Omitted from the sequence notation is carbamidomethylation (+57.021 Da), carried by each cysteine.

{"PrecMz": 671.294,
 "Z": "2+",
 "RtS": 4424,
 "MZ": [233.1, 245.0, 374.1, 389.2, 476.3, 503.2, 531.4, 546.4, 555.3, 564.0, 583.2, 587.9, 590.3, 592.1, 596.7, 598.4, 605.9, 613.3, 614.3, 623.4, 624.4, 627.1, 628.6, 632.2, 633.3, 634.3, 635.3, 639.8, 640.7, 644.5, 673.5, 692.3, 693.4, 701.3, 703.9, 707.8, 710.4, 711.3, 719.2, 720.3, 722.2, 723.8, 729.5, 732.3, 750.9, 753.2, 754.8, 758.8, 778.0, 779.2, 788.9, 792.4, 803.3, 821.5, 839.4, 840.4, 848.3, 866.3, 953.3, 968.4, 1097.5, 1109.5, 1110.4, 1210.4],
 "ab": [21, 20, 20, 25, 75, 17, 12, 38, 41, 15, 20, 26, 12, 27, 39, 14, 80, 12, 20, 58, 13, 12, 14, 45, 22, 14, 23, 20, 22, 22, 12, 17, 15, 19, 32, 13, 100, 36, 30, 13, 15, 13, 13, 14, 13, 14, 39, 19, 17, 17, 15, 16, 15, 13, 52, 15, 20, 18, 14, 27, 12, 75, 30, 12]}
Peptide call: DEEEESFSRTL
Match confidence: 99%
Molecular formula: C55H84N14O25
Intensity explained: 58%
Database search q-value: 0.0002
Protein match: Alanine--tRNA ligase (ala1, O13914)
Protein positions: 382-392
Peak annotations: 233.1 y2, 245.0 b2, 374.1 b3, 389.2 y3, 476.3 y4, 503.2 b4, 555.3 b9²⁺, 605.9 b10²⁺, 623.4 y5, 624.4 y5 iso1, 632.2 b5, 633.3 b5 iso1, 701.3 b6-H2O, 710.4 y6, 711.3 y6 iso1, 719.2 b6, 720.3 b6 iso1, 821.5 y7-H2O, 839.4 y7, 840.4 y7 iso1, 848.3 b7-H2O, 866.3 b7, 953.3 b8, 968.4 y8, 1097.5 y9, 1109.5 b9, 1110.4 b9 iso1, 1210.4 b10

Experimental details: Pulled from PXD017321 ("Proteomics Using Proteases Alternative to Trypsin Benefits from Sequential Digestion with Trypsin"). The origin of the sample is Schizosaccharomyces pombe OY26. Cells lysed in RIPA with protease inhibitors, short in-gel run on 4-12% Bis-Tris gel, reduction/alkylation, in-gel digestion (AspN or GluC, 16 h), C18 StageTip desalting; nanoLC C18 110 min gradient, Orbitrap Elite, top-20 CID in ion trap. Sample details: strain: oy26; material: whole cell lysate; extract: in-gel digest with AspN. Proteolytic enzyme: Asp-N. MS/MS on LTQ Orbitrap Elite, fragmentation by CID. Fragment tolerance: 0.5 m/z.